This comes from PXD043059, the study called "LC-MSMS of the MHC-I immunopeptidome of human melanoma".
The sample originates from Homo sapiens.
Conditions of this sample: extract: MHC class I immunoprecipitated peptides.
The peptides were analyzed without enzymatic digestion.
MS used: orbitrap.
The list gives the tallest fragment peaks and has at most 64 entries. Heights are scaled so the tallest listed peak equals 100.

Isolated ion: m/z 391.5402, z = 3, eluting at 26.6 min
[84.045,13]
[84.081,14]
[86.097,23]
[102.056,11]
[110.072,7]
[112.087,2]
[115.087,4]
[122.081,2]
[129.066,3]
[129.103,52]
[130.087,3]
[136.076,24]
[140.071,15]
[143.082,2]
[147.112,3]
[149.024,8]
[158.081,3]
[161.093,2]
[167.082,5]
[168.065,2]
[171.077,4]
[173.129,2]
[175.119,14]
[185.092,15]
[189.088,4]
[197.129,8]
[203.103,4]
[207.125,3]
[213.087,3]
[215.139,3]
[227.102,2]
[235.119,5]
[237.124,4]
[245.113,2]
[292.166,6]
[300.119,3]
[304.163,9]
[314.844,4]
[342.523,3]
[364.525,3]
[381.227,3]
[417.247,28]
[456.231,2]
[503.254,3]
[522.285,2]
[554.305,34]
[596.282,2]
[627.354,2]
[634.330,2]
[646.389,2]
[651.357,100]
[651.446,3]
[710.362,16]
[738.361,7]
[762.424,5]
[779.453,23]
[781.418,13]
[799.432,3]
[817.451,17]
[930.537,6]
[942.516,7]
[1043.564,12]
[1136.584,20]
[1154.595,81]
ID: ETYKPHLER
How sure: almost certain, 99%
Close rivals: none found
Modifications: none | Monoisotopic mass: 1171.5986 Da | Error: +0.2 ppm | Protein match: E3 ubiquitin-protein ligase ZFP91 (ZFP91, Q96JP5) | Species: Homo sapiens | Order not fixed by the main ion series: none
Fragment annotation:
| m/z | ion |
|---|---|
| 84.045 | imm. E-H2O |
| 84.081 | imm. K-NH3 |
| 86.097 | imm. L/I |
| 102.056 | a1 |
| 110.072 | imm. H |
| 112.087 | imm. R-NH3 |
| 136.076 | imm. Y |
| 175.119 | y1 |
| 203.103 | a2 |
| 207.125 | PH-CO internal |
| 213.087 | b2-H2O |
| 235.119 | PH internal |
| 292.166 | YK internal |
| 304.163 | y2 |
| 314.844 | y7 3+ |
| 381.227 | y6-H2O 2+ |
| 417.247 | y3 |
| 522.285 | y8 2+ |
| 554.305 | y4 |
| 634.330 | y5-NH3 |
| 651.357 | y5 |
| 738.361 | b6-H2O |
| 762.424 | y6-NH3 |
| 779.453 | y6 |
| 942.516 | y7 |
| 1043.564 | y8 |